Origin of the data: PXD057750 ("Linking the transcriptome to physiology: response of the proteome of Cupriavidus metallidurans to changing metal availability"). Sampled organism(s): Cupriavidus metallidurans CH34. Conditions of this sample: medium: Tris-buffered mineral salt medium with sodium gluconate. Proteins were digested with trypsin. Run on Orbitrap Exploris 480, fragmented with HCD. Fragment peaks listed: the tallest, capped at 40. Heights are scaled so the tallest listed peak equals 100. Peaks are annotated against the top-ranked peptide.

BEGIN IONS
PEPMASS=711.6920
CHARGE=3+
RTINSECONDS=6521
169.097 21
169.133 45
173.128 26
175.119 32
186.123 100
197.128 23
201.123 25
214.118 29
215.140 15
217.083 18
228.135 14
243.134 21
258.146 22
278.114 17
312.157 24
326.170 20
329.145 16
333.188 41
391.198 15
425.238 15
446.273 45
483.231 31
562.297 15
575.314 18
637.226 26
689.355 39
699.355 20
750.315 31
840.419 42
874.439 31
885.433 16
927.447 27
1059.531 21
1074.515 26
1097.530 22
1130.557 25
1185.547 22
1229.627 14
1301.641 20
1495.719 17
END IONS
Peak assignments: 840.419 is y8 | 927.447 is y9 | 1074.515 is y10 | 1301.641 is y12 | 214.118 is b2 | 329.145 is b3 | 1059.531 is b10 | 1185.547 is y11-NH3 | 699.355 is y13-NH3 2+ | 186.123 is a2 | 228.135 is int LGG | 278.114 is int GGY | 391.198 is int LGGY
Candidates:
#1 NVDLGGYIVQFSPESHVGSK: 90%
Modified residues: none
Monoisotopic mass: 2132.0538 Da
Precursor error: +0.2 ppm
Matched intensity: 35%
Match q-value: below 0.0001
From protein: ABC-type branched-chain amino acid transport system, periplasmic component (Rmet_3153, Q1LIK1)
Protein's organism: Cupriavidus metallidurans
Observed mass: 2132.054 Da
Residues the ladder does not order: N1-V2, L4-I8, V9-Q10, P13-K20
Probable co-eluting peptide: SEM[Oxidation]C[Carbamidomethyl]LILESLGIPVEVHHHEVAGQGQNEIGTR/5 at m/z 711.95, with 175.119 is y1 | 217.083 is b2 | 333.188 is y3 | 446.273 is y4 | 575.314 is y5 | 637.226 is b5 | 689.355 is y6 | 750.315 is b6 | 874.439 is y8 | 1495.719 is y14